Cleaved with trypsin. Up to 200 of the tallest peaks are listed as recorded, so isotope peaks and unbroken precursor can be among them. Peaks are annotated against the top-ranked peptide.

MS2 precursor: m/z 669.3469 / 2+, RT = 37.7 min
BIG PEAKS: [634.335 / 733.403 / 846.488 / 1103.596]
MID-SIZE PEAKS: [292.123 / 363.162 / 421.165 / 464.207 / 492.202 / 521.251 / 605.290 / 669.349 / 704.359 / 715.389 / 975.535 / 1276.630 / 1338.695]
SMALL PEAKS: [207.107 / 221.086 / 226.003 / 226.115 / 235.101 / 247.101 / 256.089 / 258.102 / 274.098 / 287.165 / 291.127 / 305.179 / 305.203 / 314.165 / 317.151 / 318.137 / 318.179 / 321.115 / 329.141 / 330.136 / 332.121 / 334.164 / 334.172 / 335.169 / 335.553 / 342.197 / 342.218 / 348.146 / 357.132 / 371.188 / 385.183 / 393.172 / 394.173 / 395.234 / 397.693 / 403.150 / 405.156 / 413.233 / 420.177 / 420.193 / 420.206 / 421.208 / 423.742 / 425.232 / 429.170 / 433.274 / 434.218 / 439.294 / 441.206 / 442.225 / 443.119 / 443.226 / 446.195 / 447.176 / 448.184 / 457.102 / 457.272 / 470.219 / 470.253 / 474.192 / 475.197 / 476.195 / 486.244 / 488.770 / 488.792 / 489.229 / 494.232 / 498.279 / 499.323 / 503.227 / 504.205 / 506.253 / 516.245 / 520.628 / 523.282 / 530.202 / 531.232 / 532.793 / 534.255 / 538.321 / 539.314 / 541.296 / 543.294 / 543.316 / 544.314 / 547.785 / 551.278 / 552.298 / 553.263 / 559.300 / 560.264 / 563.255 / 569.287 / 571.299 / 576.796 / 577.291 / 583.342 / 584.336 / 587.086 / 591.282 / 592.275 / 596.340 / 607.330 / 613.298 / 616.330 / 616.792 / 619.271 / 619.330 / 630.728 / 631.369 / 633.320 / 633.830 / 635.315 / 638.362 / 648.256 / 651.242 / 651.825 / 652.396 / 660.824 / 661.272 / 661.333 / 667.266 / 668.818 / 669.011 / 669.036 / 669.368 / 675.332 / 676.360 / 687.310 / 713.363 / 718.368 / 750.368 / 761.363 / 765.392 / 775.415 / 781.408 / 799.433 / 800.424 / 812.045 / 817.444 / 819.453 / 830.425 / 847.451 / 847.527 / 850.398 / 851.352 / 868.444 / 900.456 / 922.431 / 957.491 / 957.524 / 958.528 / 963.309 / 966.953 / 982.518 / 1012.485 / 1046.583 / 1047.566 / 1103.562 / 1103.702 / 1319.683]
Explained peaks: y3-H2O (287.17); b3 (292.12); y3 (305.18); a4 (335.17); b4 (363.16); int. GAEI (371.19); y4 (420.21); y8(2+) (423.74); b5-H2O (474.19); b5-H2O+i (475.20); b5 (492.20); y5 (521.25); y11-H2O(2+) (543.29); y11(2+) (552.30); a6 (577.29); b6 (605.29); y6-H2O (616.33); y12(2+) (633.83); y6 (634.34); p-NH3(2+) (660.82); p(2+) (669.35); a7 (676.36); b7 (704.36); y7-H2O (715.39); y7 (733.40); b8-H2O (799.43); b8 (817.44); y8 (846.49); y9-H2O (957.52); y9-NH3 (958.53); y9 (975.54); y10 (1046.58); y11 (1103.60)
Call: AYGAEIVLTDGTK (prob. 99%)
Elemental formula: C59H96N14O21
Calculated monoisotopic mass: 1336.6874 Da
Error: -6.1 ppm
Bonds covered: 10 of 12